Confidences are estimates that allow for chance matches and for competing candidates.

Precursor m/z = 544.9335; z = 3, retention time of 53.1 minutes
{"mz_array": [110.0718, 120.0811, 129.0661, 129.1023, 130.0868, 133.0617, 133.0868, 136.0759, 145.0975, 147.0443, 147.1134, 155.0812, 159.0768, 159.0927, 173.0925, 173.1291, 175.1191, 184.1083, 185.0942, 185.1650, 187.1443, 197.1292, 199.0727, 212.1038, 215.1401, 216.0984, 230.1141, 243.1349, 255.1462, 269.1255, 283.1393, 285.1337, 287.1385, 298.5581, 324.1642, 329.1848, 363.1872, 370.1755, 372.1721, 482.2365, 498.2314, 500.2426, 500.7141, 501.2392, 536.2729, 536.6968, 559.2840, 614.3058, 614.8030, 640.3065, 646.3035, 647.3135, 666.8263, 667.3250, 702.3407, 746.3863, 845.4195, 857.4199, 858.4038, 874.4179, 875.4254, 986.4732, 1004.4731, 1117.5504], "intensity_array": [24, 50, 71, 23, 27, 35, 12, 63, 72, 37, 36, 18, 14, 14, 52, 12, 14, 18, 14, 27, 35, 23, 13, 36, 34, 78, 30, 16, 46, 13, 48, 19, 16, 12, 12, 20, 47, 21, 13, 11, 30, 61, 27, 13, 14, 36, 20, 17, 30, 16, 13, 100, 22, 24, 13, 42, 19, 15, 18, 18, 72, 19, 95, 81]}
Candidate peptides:
1. GATASQLEEVFHSEK - confident, 99%
Elemental formula: C70H109N19O26
Theoretical neutral mass: 1631.7791 Da
Mass error: -0.3 ppm
Share of listed intensity explained: 67%
Bonds covered: 11 of 14
Organism: Homo sapiens
Order taken from the database: G1-A2, S5-Q6, S13-E14
Fragment ions: 147.1134 [y1], 363.1872 [y3], 500.2426 [y4], 647.3135 [y5], 324.1642 [y5²⁺], 746.3863 [y6], 875.4254 [y7], 1004.4731 [y8], 1117.5504 [y9], 559.2840 [y9²⁺], 666.8263 [y11²⁺], 702.3407 [y12²⁺], 129.0661 [b2], 230.1141 [b3], 986.4732 [b10], 129.1023 [y1-H2O], 130.0868 [y1-NH3], 173.0925 [y3-H2O²⁺], 482.2365 [y4-H2O], 857.4199 [y7-H2O], 858.4038 [y7-NH3], 614.3058 [y10-H2O²⁺], 614.8030 [y10-NH3²⁺], 212.1038 [b3-H2O], 283.1393 [b4-H2O], 370.1755 [b5-H2O], 498.2314 [b6-H2O], 159.0768 [internal-AS], 215.1401 [internal-LE-CO], 216.0984 [internal-SQ], 243.1349 [internal-LE], 285.1337 [internal-FH], 329.1848 [internal-SQL], 110.0718 [imm. H], 120.0811 [imm. F], 667.3250 [y11²⁺ iso1]

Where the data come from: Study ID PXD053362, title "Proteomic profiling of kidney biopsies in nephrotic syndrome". Origin (species): Homo sapiens. Experimental condition: material: laser-microdissected kidney biopsy tissue (FFPE); clinical group: idiopathic nephrotic syndrome. The peptides come from proteins digested with trypsin. Measured on Orbitrap Exploris 480 (HCD).